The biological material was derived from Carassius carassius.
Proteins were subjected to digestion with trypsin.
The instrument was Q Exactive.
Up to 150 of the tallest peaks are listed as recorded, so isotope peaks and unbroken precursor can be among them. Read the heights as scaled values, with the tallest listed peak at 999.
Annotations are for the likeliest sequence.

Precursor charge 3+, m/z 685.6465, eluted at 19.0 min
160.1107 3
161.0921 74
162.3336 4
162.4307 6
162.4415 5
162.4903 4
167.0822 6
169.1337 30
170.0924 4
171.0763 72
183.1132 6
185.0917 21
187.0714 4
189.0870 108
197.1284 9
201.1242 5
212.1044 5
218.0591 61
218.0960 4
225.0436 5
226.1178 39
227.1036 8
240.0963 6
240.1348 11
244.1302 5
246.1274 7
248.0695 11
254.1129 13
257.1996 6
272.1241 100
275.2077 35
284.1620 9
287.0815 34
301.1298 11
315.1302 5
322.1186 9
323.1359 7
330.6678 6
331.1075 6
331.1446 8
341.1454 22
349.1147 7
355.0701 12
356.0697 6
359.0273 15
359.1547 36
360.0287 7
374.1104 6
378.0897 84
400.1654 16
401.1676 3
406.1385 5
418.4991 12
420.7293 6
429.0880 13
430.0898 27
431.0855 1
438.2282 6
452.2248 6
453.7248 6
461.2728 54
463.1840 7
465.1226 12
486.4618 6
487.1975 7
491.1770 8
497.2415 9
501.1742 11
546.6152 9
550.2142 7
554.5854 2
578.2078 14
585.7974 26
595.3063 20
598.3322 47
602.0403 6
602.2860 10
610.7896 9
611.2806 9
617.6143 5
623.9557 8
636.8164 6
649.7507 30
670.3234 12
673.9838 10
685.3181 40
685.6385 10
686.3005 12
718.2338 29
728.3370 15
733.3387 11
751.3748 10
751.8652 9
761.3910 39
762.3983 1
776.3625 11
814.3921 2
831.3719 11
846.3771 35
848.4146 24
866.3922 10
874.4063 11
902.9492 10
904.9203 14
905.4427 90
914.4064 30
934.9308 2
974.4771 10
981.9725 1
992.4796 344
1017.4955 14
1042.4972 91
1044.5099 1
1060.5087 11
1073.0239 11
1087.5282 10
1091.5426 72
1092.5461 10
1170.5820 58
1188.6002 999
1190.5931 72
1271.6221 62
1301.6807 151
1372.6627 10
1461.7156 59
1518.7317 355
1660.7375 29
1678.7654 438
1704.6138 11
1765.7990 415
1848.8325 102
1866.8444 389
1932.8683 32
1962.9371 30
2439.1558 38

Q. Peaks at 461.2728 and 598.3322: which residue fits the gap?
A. The separation is 137.0594, consistent with histidine (H) at residue mass 137.0589.

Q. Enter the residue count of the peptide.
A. Its length is 19 residues.

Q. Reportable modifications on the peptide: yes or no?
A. The answer is yes: carbamidomethylation on C5 and carbamidomethylation on C7.

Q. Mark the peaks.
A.
275.21	y2
461.27	y4
598.33	y5
761.39	y6
905.44	y8
992.48	y9
1091.54	y10
1188.60	y11
1301.68	y12
1461.72	y13
1518.73	y14
1678.77	y15
1765.80	y16
1866.84	y17
189.09	b2
974.48	y9-H2O
1170.58	y11-H2O
585.80	y11-H2O(2+)
1660.74	y15-H2O
831.37	y15-NH3(2+)
874.41	y16-H2O(2+)
1848.83	y17-H2O
171.08	b2-H2O
272.12	b3-H2O
359.15	b4-H2O
161.09	a2
169.13	PV-CO internal
187.07	GE internal
197.13	PV internal
218.06	C[+57.0215]G internal
226.12	VSG-H2O internal
244.13	VSG internal
248.07	SC[+57.0215] internal
284.16	PVS internal
301.13	YH internal
331.11	TSC[+57.0215]-H2O internal
331.14	GC[+57.0215]L internal
349.11	TSC[+57.0215] internal
378.09	C[+57.0215]GC[+57.0215] internal
406.14	TSC[+57.0215]G internal
452.22	HGEK internal
465.12	SC[+57.0215]GC[+57.0215] internal
491.18	C[+57.0215]GC[+57.0215]L internal
762.40	y6 iso1
1092.55	y10 iso1

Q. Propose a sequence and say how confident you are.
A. STTSC[+57.0215]GC[+57.0215]LPVSGSYHGEKK (high)

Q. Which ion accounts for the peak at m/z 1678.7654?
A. The peak at m/z 1678.7654 comes from y15, that is, the last 15 residues (CGCLPVSGSYHGEKK), charge 1+.

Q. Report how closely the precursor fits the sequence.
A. Calculation gives m/z 685.6472, hence an error of -1.0 ppm.